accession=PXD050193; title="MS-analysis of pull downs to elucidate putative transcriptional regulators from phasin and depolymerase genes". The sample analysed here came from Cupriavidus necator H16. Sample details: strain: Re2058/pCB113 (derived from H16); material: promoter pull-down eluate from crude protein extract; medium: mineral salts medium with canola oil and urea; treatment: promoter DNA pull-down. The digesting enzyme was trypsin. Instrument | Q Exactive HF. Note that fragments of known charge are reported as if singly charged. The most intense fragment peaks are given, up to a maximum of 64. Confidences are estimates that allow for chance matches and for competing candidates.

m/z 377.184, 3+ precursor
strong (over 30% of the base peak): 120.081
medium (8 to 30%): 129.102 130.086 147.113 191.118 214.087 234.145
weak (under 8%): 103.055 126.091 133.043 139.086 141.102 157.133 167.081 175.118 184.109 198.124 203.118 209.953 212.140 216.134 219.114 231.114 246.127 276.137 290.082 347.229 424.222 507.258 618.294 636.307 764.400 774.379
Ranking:
  AFM[+15.9949]KEC[+57.0215]LSK	55%
  AYMKEC[+57.0215]LSK	40%
The fragments do not clearly separate these candidates.
Precursor neutral mass: 1128.530 Da
Fragment assignments under the best match: {"120.081": "immonium F", "129.102": "y1-H2O", "191.118": "a2", "147.113": "y1", "234.145": "y2", "130.086": "y1-NH3", "636.307": "y5", "764.400": "y6", "216.134": "y2-H2O", "507.258": "y4", "347.229": "y3", "290.082": "int EC[+57.0215]", "219.114": "b2", "618.294": "y5-H2O", "133.043": "immonium C(cam)", "276.137": "int M[+15.9949]K"}